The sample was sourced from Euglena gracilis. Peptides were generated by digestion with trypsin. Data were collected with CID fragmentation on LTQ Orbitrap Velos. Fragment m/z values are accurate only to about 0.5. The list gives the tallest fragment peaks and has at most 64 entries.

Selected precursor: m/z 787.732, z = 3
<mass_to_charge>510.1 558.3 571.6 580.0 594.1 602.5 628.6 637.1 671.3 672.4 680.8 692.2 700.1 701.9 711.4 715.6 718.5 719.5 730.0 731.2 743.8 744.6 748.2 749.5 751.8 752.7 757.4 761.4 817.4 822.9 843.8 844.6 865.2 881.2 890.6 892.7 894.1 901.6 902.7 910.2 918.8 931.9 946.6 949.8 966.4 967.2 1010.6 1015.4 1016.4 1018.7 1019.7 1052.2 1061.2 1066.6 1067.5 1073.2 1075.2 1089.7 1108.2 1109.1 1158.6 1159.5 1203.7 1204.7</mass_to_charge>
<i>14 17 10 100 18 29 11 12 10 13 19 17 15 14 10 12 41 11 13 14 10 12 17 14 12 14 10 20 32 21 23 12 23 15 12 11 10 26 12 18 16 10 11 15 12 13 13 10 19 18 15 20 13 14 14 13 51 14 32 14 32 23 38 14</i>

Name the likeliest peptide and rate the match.
VLEALQHVQANPDEVC[Carbamidomethyl]PAGWK (confidence 99%)

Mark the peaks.
  510.1 b9^2
  558.3 y5
  580.0 y10^2
  602.5 b11^2
  637.1 y11^2
  672.4 y12^2
  718.5 y6
  719.5 y6 iso1
  817.4 y7
  890.6 b8
  946.6 y8
  1010.6 y18^2
  1018.7 b9
  1019.7 b9 iso1
  1075.2 y19^2
  1108.2 b20^2
  1158.6 y10
  1159.5 y10 iso1
  1203.7 b11
  1204.7 b11 iso1

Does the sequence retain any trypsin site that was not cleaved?
Missed cleavages: none.

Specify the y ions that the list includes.
y5, y6, y7, y8, y10, y11, y12, y18 and y19.

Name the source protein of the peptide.
thioredoxin-dependent peroxiredoxin (prx2, W8VVL3), residues 290 to 310.

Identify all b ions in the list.
b8, b9, b11 and b20.